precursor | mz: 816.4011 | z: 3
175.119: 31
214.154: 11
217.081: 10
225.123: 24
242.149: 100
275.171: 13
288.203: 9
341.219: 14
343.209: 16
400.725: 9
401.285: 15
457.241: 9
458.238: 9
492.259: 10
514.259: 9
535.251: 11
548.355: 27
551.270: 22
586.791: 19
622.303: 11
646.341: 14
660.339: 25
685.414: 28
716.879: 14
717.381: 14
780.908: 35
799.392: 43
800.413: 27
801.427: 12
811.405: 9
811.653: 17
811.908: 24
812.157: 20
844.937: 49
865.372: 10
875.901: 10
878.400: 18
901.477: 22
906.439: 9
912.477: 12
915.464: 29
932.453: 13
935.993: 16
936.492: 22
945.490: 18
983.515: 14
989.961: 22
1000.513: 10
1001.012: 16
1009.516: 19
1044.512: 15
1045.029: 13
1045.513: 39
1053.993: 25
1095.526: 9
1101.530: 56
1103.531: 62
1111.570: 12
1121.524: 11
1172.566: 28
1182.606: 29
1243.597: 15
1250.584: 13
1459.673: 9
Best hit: IQVQDLMQQLEKQNSEMEQK [0.99]
PTMs: none; Chemical formula: C101H171N29O37S2; Theoretical neutral mass: 2446.1832 Da; Precursor error: -0.7 ppm; Intensity explained: 27%; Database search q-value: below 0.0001; Taxon: Homo sapiens; Observed mass: 2446.181 Da
Fragment annotation:
214.154	a2
225.123	b2-NH3
242.149	b2
275.171	y2
341.219	b3
458.238	int. KQNS
535.251	y4
811.405	b7-NH3
865.372	y7
875.901	y14++
932.453	y15++
989.961	y16++
1053.993	y17++
1103.531	y18++
1121.524	y9
1250.584	y10

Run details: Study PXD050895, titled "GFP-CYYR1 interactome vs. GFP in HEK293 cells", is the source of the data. The biological material was derived from Homo sapiens. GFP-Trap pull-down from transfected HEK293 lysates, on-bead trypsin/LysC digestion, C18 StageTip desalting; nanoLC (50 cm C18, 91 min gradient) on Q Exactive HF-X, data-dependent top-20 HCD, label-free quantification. The sample: strain: HEK293; material: cell lysate; extract: GFP-Trap affinity pull-down. Proteins were subjected to digestion with trypsin. Data were collected with HCD fragmentation on Q Exactive HF-X.